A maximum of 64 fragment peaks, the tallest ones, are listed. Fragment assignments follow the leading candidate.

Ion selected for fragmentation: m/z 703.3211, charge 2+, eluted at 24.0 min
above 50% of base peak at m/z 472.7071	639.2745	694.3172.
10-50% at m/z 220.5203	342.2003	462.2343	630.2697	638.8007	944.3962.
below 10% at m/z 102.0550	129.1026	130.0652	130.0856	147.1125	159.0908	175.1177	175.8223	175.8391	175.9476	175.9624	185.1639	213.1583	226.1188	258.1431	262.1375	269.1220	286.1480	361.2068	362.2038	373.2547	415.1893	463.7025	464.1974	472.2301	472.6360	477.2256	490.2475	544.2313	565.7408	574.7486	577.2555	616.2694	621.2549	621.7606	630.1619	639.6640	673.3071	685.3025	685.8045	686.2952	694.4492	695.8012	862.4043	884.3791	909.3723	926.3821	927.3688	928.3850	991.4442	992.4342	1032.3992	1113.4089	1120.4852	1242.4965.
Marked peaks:
694.3172  precursor-H2O²⁺
472.7071  b_7²⁺
630.2697  b_9²⁺
638.8007  y_9²⁺
462.2343  y_3
944.3962  b_7
147.1125  y_1
129.1026  y_1-H2O
463.7025  b_7-H2O²⁺
927.3688  b_7-NH3
565.7408  b_8²⁺
415.1893  b_3
269.1220  b_2-NH3
621.7606  b_9-NH3²⁺
130.0856  y_1-NH3
159.0908  W immonium
544.2313  b_4
1242.4965  b_9-NH3
1120.4852  y_8
862.4043  y_6
286.1480  b_2
464.1974  b_7-NH3²⁺
258.1431  y_2-H2O
621.2549  b_9-H2O²⁺
991.4442  y_7
102.0550  a_1
577.2555  y_4
926.3821  b_7-H2O
Leading candidate: EREEREDWEK (confidence 0.99)
Chemical formula: C58H88N18O23 | Error: +0.5 ppm | Intensity explained: 56% | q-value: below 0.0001 | From protein: Cytochrome b-c1 complex subunit 7 (UQCR-14, Q9VXI6) | Organism: Drosophila melanogaster | Precursor neutral mass: 1404.628 Da

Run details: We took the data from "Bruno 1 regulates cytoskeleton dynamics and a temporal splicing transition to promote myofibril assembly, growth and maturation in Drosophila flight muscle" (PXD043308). The sample was prepared from Drosophila melanogaster. Experimental condition: material: flight muscle. Enzyme used for proteolysis: trypsin. Spectra from Q Exactive HF, fragmentation method HCD.